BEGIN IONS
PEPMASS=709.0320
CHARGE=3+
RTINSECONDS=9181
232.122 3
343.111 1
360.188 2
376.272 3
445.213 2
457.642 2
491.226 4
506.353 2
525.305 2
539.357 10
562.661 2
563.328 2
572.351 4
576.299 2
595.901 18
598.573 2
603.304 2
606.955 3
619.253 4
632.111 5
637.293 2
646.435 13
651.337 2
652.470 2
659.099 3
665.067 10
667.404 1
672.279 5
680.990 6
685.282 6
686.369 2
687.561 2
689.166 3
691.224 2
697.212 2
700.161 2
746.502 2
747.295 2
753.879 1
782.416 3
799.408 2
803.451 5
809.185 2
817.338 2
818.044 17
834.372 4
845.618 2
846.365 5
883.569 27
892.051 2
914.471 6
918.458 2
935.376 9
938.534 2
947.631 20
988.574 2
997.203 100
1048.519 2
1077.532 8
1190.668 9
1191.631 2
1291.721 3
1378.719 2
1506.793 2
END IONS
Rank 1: (+229.16)-QTILNDYITSQQMQVN (confidence 90%)
Theoretical neutral mass: 2124.0724 Da; Precursor mass error: +0.8 ppm; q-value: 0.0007; From protein: Nuclear receptor corepressor 1 (NCOR1, O75376); Taxon: Homo sapiens; Termini: one end was not made by the enzyme; Order taken from the database: Q1-I3, L4-Y7, V15-N16
Interpreted peaks:
- 232.12: y2
- 360.19: y3
- 491.23: y4
- 572.35: b3
- 817.34: y7-NH3
- 834.37: y7
- 1048.52: y9
- 1190.67: b8
- 1291.72: b9
- 1378.72: b10
- 1506.79: b11

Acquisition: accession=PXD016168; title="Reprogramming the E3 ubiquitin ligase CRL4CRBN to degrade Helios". The specimen is from Homo sapiens. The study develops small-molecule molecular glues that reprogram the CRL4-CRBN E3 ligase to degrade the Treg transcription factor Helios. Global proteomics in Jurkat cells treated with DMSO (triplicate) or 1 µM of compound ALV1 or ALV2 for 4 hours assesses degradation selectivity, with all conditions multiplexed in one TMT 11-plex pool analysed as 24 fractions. The sample: run type: fraction series; strain: Jurkat; material: cells; health: T-cell acute lymphoblastic leukemia cell line; time: 4 hours; tmt channels: vehicle (DMSO) x3, ALV1 1 µM, ALV2 1 µM; fraction: 5. The protease used was trypsin. Data were collected with CID fragmentation on Orbitrap Fusion Lumos.